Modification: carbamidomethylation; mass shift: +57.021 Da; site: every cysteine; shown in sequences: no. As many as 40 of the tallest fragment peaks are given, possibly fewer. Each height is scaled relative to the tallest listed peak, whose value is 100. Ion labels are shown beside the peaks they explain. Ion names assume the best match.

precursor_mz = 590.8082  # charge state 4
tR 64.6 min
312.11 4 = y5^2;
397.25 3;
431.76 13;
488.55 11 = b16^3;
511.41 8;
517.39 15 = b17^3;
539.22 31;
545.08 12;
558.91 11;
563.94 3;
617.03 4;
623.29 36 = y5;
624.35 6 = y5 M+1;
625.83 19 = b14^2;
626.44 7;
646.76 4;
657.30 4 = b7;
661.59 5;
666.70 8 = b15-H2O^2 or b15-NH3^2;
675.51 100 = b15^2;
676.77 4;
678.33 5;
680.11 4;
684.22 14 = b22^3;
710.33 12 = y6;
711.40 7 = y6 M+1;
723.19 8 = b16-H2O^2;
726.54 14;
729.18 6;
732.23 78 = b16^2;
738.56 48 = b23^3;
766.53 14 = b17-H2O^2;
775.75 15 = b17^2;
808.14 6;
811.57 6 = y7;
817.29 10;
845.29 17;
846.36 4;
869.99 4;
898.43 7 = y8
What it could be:
1) AVKAATN[+0.9840]GGAHGTLVLSTSPKSYE - likely, 80%
2) another sequence or form - unlikely, 20%

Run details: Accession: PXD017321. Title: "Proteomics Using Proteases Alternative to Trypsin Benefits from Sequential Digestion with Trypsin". The sample material stems from Schizosaccharomyces pombe OY26. How were the spectra acquired? On LTQ Orbitrap Elite, using CID. The fragment scans are low resolution (about ±0.5 m/z).